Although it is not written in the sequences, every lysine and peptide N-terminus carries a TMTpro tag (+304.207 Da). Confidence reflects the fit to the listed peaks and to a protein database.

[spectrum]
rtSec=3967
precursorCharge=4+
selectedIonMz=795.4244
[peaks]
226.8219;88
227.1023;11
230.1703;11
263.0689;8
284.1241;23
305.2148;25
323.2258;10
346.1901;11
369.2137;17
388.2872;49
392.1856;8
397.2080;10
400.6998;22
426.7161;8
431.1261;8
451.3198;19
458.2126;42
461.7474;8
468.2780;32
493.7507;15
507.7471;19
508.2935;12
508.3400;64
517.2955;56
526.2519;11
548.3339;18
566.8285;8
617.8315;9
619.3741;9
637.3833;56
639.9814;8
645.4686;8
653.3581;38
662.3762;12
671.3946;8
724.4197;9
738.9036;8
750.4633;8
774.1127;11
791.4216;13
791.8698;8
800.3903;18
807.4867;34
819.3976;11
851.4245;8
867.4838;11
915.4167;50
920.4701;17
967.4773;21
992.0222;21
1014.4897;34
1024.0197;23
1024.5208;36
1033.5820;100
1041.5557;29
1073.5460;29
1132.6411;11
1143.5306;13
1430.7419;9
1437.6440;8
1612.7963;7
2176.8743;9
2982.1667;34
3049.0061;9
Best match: YGQM(+15.99)DVEENDKLVPEGIEGK (0.99)
Molecular formula: C120[13C]21H227N27[15N]6O46S
Share of listed intensity explained: 60%
Cleavages seen: 14 of 19
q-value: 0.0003
Protein match: Inosine-5'-monophosphate dehydrogenase (guaB, Q6MLD1)
Residues: 400-419
Protein's organism: Bdellovibrio bacteriovorus
Matched peaks:
227.1023	int PE
263.0689	int M(+15.99)D
284.1241	int PEG
305.2148	cleaved tag
397.2080	int PEGI
451.3198	y1
468.2780	b1
508.2935	y7-H2O^2
508.3400	y2
517.2955	y7^2
526.2519	int PEGIE
548.3339	int DK
566.8285	y8^2
619.3741	y3-H2O
637.3833	y3
653.3581	b3
662.3762	int NDK
750.4633	y4
791.4216	int ENDK
800.3903	b4
807.4867	y5
851.4245	b5-CH4SO
915.4167	b5
967.4773	b11^2
1014.4897	b6
1024.0197	b12^2
1024.5208	b12^2 13C
1033.5820	y7
1073.5460	b13^2
1132.6411	y8
1143.5306	b7
1437.6440	b10-CH4SO

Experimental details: Organism of origin: Bdellovibrio bacteriovorus HD100. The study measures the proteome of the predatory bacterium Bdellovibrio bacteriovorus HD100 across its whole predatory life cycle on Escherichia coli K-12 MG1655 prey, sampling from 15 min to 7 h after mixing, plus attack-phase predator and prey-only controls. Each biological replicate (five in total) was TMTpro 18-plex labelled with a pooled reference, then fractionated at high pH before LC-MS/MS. Recorded for this sample: strain: HD100 and K-12 MG1655; material: cell pellet; genotype: wild type; medium: Ca/HEPES buffer. Digestion enzyme: trypsin. These spectra were measured on Orbitrap Fusion Lumos.